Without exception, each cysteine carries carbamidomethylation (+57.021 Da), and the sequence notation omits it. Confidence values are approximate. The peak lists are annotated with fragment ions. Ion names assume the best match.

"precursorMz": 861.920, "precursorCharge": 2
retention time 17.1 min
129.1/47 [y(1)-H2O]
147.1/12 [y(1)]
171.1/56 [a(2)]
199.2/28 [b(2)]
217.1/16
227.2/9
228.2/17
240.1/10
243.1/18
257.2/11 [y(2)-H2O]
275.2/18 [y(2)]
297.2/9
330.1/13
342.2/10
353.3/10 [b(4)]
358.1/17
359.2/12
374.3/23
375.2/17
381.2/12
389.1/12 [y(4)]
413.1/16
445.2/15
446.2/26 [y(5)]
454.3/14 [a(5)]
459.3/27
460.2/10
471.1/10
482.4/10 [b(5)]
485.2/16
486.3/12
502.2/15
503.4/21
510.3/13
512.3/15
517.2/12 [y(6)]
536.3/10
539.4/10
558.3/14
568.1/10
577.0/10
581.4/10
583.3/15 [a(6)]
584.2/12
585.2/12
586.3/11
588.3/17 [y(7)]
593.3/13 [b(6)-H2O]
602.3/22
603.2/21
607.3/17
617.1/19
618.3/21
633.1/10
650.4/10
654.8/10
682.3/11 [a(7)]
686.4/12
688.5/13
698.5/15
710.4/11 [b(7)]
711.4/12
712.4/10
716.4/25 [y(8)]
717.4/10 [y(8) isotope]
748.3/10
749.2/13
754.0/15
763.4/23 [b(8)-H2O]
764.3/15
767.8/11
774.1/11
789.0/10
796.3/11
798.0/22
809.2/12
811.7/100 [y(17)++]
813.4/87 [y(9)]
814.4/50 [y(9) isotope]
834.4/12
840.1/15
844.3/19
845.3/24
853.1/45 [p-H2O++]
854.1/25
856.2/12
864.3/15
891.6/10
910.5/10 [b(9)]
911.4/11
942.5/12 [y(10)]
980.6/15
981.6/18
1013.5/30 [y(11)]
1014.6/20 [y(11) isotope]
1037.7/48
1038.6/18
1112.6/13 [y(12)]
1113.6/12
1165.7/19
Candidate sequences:
  TPPGEEVAEPQAAGGGQK: 0.99
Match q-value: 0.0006; Source protein: C-type natriuretic peptide (NPPC, P18104); Location: 34-51

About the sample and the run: Source organism: Sus scrofa domesticus. The sample: strain: Duroc; material: seminal plasma extracellular vesicles; method: nano-LC C18, Orbitrap Fusion Lumos, positive mode, data-dependent acquisition. Enzyme used for proteolysis: trypsin. The method of fragmentation was HCD. Fragment m/z values are accurate only to about 0.5.